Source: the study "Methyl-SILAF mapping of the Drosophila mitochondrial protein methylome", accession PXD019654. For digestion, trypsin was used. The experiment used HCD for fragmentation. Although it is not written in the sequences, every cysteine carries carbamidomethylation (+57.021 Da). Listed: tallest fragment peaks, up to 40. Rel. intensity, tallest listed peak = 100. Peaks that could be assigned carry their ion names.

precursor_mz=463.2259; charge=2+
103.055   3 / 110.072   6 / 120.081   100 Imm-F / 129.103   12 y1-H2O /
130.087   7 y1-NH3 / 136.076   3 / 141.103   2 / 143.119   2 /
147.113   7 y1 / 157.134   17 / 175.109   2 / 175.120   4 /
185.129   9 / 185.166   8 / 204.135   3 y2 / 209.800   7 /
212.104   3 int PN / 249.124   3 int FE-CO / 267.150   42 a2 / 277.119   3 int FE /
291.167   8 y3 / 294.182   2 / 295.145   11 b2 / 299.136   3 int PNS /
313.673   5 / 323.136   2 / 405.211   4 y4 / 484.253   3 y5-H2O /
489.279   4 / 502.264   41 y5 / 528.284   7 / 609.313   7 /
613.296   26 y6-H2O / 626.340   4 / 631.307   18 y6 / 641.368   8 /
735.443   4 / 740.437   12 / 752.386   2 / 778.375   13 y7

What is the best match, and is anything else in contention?
FFEPNSGK
Conf.: confident, 99%

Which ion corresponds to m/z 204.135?
The ion at m/z 204.135 is y2, corresponding to the last 2 residues (GK), charge 1+.

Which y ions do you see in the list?
y1, y2, y3, y4, y5, y6 and y7.